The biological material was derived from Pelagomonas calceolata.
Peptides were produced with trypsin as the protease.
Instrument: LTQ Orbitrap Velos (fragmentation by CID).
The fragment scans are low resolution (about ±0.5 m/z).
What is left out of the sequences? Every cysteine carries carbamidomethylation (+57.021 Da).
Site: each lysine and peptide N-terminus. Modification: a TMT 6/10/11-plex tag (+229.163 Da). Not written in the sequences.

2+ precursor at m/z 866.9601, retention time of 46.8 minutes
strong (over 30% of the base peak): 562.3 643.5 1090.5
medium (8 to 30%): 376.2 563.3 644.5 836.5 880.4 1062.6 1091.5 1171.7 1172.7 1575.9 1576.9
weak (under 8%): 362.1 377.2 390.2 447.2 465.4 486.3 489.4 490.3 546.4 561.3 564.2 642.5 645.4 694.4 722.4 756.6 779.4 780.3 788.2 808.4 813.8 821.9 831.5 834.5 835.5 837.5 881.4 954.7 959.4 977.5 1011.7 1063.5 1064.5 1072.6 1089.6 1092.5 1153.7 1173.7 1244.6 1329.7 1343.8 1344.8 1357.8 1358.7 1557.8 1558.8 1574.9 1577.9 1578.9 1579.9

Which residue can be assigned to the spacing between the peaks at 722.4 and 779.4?
For a gap of 57.0, the match is glycine (G), with residue mass 57.0.

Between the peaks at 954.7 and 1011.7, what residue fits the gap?
Subtraction gives 57.0, which matches the residue mass of glycine (G) (57.0).

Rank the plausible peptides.
CGDCGTPLPGIK
Confidence in the match: 0.99

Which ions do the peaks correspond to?
376.2: y1
377.2: y1 isotope
390.2: b1
447.2: b2
489.4: y2
546.4: y3
562.3: b3
563.3: b3 isotope
643.5: y4
644.5: y4 isotope
694.4: a4
722.4: b4
756.6: y5
779.4: b5
780.3: b5 isotope
880.4: b6
881.4: b6 isotope
954.7: y7
959.4: b7-H2O
977.5: b7
1011.7: y8
1062.6: a8
1072.6: b8-H2O
1090.5: b8
1091.5: b8 isotope
1153.7: y9-H2O
1171.7: y9
1172.7: y9 isotope
1244.6: b10
1329.7: a11
1343.8: y11
1344.8: y11 isotope
1357.8: b11
1358.7: b11 isotope

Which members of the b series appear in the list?
b1, b2, b3, b4, b5, b6, b7, b8, b10 and b11.